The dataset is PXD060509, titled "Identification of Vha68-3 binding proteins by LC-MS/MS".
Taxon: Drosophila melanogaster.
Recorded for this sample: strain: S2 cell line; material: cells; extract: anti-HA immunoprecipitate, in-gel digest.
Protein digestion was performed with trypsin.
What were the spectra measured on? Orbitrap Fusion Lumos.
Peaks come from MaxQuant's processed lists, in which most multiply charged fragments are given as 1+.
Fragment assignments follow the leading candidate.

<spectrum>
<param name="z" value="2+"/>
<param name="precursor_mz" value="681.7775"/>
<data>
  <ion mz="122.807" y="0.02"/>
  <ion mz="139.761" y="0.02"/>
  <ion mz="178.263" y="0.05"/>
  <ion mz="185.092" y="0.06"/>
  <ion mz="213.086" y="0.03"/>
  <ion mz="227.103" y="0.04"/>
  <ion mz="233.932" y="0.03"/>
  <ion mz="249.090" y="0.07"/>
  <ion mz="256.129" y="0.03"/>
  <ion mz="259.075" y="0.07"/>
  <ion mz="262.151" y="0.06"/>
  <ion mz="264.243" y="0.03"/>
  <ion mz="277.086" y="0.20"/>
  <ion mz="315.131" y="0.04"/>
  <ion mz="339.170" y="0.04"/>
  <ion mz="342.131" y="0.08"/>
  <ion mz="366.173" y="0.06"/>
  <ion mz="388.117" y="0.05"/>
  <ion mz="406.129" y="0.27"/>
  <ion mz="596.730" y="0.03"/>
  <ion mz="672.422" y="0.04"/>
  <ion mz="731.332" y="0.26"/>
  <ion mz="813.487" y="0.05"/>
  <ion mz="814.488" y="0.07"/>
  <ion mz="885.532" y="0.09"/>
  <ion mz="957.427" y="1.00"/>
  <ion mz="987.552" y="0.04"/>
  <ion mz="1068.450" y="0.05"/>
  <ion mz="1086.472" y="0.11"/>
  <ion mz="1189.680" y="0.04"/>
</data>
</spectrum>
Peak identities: 262.151: y2 | 731.332: y6 | 366.173: y6^2+ | 957.427: y8 | 1086.472: y9 | 277.086: b2 | 406.129: b3 | 1068.450: y9-H2O | 213.086: b2-CH4SO | 259.075: b2-H2O | 342.131: b3-CH4SO | 388.117: b3-H2O | 249.090: a2 | 227.103: int(EP)
Ranked matches:
  M[Oxidation]EEPEPNEESR: fairly confident
PTMs: oxidation on M1
Chemical formula: C53H83N15O25S
Calculated mass: 1361.5405 Da
Bonds covered: 4 of 10
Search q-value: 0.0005
Source protein: N-terminal amino-acid N(alpha)-acetyltransferase NatA (vnc, Q9VT75)
Protein positions: 60-70
Protein's organism: Drosophila melanogaster
Observed mass: 1361.540 Da